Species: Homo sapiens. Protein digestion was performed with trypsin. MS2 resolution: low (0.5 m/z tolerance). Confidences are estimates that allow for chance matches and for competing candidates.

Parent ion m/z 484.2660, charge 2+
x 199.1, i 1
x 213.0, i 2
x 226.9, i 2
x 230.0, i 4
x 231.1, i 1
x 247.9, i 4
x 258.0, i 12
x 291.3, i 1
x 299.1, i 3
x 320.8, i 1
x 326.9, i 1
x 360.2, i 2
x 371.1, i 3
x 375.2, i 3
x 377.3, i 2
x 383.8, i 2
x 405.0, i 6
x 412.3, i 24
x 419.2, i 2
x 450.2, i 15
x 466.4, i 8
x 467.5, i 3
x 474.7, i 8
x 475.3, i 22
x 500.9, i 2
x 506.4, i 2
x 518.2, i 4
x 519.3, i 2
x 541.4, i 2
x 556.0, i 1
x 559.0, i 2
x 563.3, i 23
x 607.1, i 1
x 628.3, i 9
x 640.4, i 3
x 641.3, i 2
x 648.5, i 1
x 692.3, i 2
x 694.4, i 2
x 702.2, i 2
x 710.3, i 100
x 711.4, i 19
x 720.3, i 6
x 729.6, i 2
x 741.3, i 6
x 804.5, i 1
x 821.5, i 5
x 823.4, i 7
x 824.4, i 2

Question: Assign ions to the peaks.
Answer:
ion	m/z
y(2)	247.9
b(3)	258.0
b(4)	405.0
y(6)²⁺	412.3
y(3)	450.2
parent-H2O²⁺	475.3
b(5)	518.2
b(5) 13C	519.3
y(4)	563.3
y(5)	710.3
y(5) 13C	711.4
b(6)	720.3
b(7)	821.5
y(6)	823.4
y(6) 13C	824.4

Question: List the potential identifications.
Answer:
1. SGIFLW(ox)TK (prob. 90%)

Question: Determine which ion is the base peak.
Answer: The annotation at m/z 710.3 is y(5), which stands for the last 5 residues (FLWTK), charge 1+.

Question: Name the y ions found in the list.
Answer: y2, y3, y4, y5 and y6.